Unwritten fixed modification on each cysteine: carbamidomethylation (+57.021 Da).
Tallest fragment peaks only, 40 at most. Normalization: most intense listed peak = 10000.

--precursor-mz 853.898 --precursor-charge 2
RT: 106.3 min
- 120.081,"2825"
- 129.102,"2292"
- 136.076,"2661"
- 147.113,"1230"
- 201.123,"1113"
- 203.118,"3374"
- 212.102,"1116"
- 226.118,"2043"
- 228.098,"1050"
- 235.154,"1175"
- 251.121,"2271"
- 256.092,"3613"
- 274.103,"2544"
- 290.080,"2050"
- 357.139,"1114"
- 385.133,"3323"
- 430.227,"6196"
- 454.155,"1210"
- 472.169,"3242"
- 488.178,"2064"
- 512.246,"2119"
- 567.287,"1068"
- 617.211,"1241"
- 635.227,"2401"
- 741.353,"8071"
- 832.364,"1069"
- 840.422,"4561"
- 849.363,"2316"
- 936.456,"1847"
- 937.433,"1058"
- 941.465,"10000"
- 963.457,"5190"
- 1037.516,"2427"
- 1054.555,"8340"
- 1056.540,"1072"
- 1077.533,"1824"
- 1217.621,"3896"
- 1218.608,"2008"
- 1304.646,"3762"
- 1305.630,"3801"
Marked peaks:
  430.227 y4
  567.287 y5 +H
  741.353 y7 +SS
  840.422 y8 +V
  941.465 y9 +T
  1054.555 y10 +L
  1217.621 y11 +Y
  1304.646 y12 +S
  274.103 b3 +DGT
  201.123 y2-H2O
  1037.516 y10-NH3
  256.092 b3-H2O
  385.133 b4-H2O
  472.169 b5-H2O
  635.227 b6-H2O
  849.363 b8-H2O
  212.102 int. PN
  136.076 imm Y
Sequence: DGTESYLTVSSHPNSL (99%)
Elemental formula: C72H111N19O29; Explained intensity: 62%; Protein: Serine/threonine-protein kinase PLK1 (PLK1, P53350); Protein positions: 457-472; Neutral mass: 1705.781 Da; Order taken from the database: D1-T3, P13-L16

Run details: In terms of species, the sample is from Homo sapiens. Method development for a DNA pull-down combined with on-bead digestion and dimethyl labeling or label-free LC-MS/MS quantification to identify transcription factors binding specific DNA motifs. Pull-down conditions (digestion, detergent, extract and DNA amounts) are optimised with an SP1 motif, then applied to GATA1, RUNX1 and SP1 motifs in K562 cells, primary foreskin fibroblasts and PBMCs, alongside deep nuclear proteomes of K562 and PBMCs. Recorded for this sample: strain: K562; treatment: none (nuclear proteome); extract: nuclear extract, FASP digest; method: label-free, SAX fractionation; fraction: SAX pH 6. Ions fragmented via HCD.